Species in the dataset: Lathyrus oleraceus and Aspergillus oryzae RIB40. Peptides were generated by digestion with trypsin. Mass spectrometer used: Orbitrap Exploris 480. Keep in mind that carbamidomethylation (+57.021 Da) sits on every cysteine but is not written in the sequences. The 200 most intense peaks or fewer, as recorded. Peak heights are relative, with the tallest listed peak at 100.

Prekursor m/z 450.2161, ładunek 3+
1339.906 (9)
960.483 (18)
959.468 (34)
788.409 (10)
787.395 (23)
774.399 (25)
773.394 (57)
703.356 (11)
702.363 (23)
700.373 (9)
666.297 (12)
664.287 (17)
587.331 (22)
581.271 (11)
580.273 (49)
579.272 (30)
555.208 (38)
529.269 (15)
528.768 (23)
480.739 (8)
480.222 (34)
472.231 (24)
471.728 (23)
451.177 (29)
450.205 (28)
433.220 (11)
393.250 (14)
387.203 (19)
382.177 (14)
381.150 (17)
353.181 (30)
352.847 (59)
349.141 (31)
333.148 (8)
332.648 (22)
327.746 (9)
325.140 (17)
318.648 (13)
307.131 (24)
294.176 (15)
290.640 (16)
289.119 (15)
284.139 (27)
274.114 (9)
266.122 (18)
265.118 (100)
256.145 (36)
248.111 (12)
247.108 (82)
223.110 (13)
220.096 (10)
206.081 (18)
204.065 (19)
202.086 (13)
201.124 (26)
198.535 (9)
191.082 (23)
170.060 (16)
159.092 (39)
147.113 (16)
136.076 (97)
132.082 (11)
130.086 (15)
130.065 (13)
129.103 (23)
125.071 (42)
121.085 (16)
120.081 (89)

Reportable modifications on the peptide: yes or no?
The answer is no.

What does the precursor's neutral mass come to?
1347.626 Da, calculated as (m/z − 1.00728) × 3.

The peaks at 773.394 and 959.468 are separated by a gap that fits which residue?
The distance between the peaks is 186.074, which fits the residue mass of tryptophan (W), 186.079.

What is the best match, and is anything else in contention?
EYPWADGHVFK
Chance of being right: 0.99

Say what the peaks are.
- y1, 147.113
- y2, 294.176
- y3, 393.250
- y5, 587.331
- y6, 702.363
- y7, 773.394
- y7(2+), 387.203
- y8, 959.468
- y9(2+), 528.768
- y9(3+), 352.847
- y1-18, 129.103
- y1-17, 130.086
- y8-17(2+), 471.728
- a2, 265.118
- internal ADGH, 381.150
- internal PWADGH, 664.287
- imm(F), 120.081
- imm(Y), 136.076
- imm(W), 159.092
- imm(F) iso1, 121.085
- a2 iso1, 266.122
- y9(3+) iso1, 353.181
- y8-17(2+) iso1, 472.231
- y9(2+) iso1, 529.269
- y7 iso1, 774.399